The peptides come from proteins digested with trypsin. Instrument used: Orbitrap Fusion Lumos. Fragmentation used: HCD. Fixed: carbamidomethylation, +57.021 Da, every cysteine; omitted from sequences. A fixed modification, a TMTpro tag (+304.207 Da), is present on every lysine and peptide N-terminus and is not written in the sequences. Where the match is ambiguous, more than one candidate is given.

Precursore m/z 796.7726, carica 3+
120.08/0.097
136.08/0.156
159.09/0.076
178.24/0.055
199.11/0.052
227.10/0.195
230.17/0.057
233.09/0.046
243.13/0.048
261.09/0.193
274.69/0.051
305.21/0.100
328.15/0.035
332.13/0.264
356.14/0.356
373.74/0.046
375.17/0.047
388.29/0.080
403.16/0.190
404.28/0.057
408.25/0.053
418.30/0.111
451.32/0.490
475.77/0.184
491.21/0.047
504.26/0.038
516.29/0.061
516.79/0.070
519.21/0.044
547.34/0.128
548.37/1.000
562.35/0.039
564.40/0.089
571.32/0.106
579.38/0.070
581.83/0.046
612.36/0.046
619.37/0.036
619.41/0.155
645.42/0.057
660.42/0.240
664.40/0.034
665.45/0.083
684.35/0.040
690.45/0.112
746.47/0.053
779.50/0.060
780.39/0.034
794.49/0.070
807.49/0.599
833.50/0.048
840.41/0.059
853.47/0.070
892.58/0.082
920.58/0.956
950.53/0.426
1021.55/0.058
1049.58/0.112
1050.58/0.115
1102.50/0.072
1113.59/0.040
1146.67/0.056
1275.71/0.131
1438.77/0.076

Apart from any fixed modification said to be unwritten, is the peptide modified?
Yes - dioxidation on M11.

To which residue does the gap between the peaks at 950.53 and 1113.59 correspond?
Observed difference: 163.06. Matching residue: tyrosine (Y). Residue mass: 163.06.

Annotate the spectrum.
451.32	y(1) +K
548.37	y(2) +P
274.69	y(2)++
619.41	y(3) +A
690.45	y(4) +A
853.47	y(5) +M[Dioxidation]
950.53	y(6) +P
475.77	y(6)++
1113.59	y(7) +Y
418.30	b(1) +L
547.34	b(2) +E
660.42	b(3) +L
807.49	b(4) +F
920.58	b(5) +L
1146.67	b(7) +PE
1275.71	b(8) +E
1438.77	b(9) +Y
779.50	a(4)
892.58	a(5)
199.11	internal-PE-CO
227.10	internal-PE
233.09	internal-PM[Dioxidation]-CO
243.13	internal-EL
261.09	internal-PM[Dioxidation]
332.13	internal-PM[Dioxidation]A
356.14	internal-PEE
403.16	internal-PM[Dioxidation]AA
519.21	internal-PEEY
120.08	imm(F)
136.08	imm(Y)
305.21	whole tag

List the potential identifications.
{"LELFLPEEYPM[Dioxidation]AAPK": "probable, 90%"}

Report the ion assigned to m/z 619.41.
The peak at m/z 619.41 belongs to y(3), i.e. the last 3 residues (APK), charge 1+.

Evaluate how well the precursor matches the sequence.
We calculate m/z 796.7721, so the error is +0.7 ppm.